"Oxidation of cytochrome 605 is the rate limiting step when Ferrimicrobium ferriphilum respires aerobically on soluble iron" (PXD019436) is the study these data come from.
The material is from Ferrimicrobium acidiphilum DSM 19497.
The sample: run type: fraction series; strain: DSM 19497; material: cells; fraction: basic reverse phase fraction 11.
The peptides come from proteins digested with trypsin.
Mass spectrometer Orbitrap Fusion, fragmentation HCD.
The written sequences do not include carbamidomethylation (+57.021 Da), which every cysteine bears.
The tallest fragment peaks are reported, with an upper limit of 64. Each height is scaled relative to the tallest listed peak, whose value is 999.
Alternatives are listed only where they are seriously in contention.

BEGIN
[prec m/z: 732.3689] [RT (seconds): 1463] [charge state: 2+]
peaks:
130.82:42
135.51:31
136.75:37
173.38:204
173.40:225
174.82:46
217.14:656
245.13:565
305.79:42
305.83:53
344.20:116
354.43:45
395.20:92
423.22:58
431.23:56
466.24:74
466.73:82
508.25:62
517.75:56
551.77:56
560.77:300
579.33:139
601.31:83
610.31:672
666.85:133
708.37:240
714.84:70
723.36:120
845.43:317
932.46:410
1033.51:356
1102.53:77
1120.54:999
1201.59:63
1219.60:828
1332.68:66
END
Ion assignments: 1120.54: y10 | 1219.60: y11 | 610.31: y11 2+ | 217.14: a2 | 245.13: b2 | 932.46: y8 | 1033.51: y9 | 845.43: y7 | 560.77: y10 2+ | 708.37: y6 | 579.33: y5 | 666.85: y12 2+ | 723.36: prec-H2O 2+ | 344.20: b3 | 395.20: y3 | 466.73: y8 2+ | 1102.53: y10-H2O | 466.24: y4 | 1332.68: y12 | 1201.59: y11-H2O | 508.25: y9-H2O 2+ | 423.22: y7 2+ | 431.23: b4 | 551.77: y10-H2O 2+
ID: MIVSTSHELAGYR - almost certain
PTMs: none
Formula: C63H102N18O20S
Calculated monoisotopic mass: 1462.7238 Da
Protein match: UPF0145 protein FEAC_18460 (FEAC_18460, A0A0D8FVT5)
Taxon: Ferrimicrobium acidiphilum